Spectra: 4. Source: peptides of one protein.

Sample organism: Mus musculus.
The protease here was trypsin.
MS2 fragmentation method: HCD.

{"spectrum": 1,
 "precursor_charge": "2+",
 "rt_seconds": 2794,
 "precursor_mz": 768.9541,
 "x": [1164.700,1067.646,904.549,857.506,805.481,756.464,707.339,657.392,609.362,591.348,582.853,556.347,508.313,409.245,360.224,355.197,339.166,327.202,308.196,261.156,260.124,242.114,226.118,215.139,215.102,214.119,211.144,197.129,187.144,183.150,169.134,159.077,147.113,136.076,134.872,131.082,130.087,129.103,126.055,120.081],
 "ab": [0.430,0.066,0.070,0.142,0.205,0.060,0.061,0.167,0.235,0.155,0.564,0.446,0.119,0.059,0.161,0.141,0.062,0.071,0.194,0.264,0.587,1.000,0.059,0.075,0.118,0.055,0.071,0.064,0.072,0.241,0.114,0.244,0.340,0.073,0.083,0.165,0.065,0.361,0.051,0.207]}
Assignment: SATLPPITVTPVVNK [99%]
Fragment ions: 129.103 [y1-H2O], 130.087 [y1-NH3], 131.082 [a2], 147.113 [y1], 159.077 [b2], 169.134 [PV-CO internal], 183.150 [LP-CO internal], 187.144 [TL-CO internal], 197.129 [PV internal], 211.144 [LP internal], 214.119 [VN internal], 215.139 [TL internal], 242.114 [b3-H2O], 260.124 [b3], 261.156 [y2], 308.196 [LPP internal], 355.197 [b4-H2O], 360.224 [y3], 409.245 [TLPP internal], 508.313 [PPITV internal], 556.347 [y5], 582.853 [y11++], 609.362 [PPITVT internal], 657.392 [y6], 756.464 [y7], 857.506 [y8], 1067.646 [y10], 1164.700 [y11]

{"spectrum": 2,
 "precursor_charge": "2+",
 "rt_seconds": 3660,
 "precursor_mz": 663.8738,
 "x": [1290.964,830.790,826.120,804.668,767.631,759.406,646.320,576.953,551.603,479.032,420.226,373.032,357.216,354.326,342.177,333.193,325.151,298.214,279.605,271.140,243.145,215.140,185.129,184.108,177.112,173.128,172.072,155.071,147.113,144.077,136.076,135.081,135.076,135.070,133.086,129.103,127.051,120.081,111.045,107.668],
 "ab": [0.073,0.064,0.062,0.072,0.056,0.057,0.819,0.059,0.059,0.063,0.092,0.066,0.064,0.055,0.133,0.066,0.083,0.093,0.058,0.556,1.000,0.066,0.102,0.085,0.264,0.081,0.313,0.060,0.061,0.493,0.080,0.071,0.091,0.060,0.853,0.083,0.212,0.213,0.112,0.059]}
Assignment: (+57.02)-NVAILIPESWK [90%]
Fragment ions: 129.103 [y1-H2O], 144.077 [a1], 147.113 [y1], 172.072 [b1], 185.129 [AI internal], 243.145 [a2], 271.140 [b2], 298.214 [AIL internal], 325.151 [b3-NH3], 333.193 [y2], 342.177 [b3], 420.226 [y3], 646.320 [y5], 759.406 [y6]

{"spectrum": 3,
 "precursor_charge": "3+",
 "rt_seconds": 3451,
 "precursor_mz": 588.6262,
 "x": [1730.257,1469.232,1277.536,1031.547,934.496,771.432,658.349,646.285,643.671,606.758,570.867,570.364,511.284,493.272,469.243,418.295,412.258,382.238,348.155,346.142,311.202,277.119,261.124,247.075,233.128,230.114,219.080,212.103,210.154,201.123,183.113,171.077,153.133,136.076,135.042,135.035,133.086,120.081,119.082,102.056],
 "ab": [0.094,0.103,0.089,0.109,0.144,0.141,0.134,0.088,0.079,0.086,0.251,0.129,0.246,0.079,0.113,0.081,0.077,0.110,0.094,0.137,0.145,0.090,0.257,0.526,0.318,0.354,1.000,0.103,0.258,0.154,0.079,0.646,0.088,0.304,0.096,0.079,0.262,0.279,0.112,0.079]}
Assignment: DMVTQASPYLFEATGK(+6.02) [99%]
Fragment ions: 102.056 [immonium E], 120.081 [immonium F], 136.076 [immonium Y], 153.133 [y1], 183.113 [y4-NH3++], 201.123 [VT internal], 210.154 [y2], 212.103 [TQ-H2O internal], 219.080 [a2], 230.114 [TQ internal], 233.128 [PY-CO internal], 247.075 [b2], 261.124 [PY internal], 277.119 [FE internal], 311.202 [y3], 346.142 [b3], 348.155 [SPY internal], 382.238 [y4], 493.272 [y5-H2O], 511.284 [y5], 646.285 [b6], 658.349 [y6], 771.432 [y7], 934.496 [y8], 1031.547 [y9]

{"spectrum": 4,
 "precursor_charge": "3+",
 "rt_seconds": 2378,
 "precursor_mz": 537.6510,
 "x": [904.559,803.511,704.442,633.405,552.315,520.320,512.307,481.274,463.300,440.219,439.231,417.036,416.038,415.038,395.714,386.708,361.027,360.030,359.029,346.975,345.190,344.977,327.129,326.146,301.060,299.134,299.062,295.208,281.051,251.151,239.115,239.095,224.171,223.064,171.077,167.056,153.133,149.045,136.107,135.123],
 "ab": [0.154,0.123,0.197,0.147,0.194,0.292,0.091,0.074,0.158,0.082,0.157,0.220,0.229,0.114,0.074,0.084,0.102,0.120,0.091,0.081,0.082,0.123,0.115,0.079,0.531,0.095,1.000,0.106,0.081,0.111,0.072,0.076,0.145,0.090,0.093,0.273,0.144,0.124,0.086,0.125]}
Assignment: QSGAIIHTVALGPAAAK(+6.02) [99%]
Fragment ions: 135.123 [y1-H2O], 136.107 [y1-NH3], 153.133 [y1], 224.171 [y2], 295.208 [y3], 326.146 [b4-H2O], 327.129 [b4-NH3], 345.190 [b7-H2O++], 395.714 [b8-H2O++], 439.231 [b5-H2O], 440.219 [b5-NH3], 463.300 [y5], 512.307 [y11-H2O++], 520.320 [y6], 552.315 [b6-H2O], 633.405 [y7], 704.442 [y8], 803.511 [y9], 904.559 [y10]

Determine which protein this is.
Calcium-activated chloride channel regulator 1 (Clca1, Q9D7Z6).

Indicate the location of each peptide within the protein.
DMVTQASPYLFEATGK (55-70), NVAILIPESWK (76-86), QSGAIIHTVALGPAAAK (428-444), SATLPPITVTPVVNK (586-600).

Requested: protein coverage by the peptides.
The coverage comes to 59 of 913 residues, or 6%.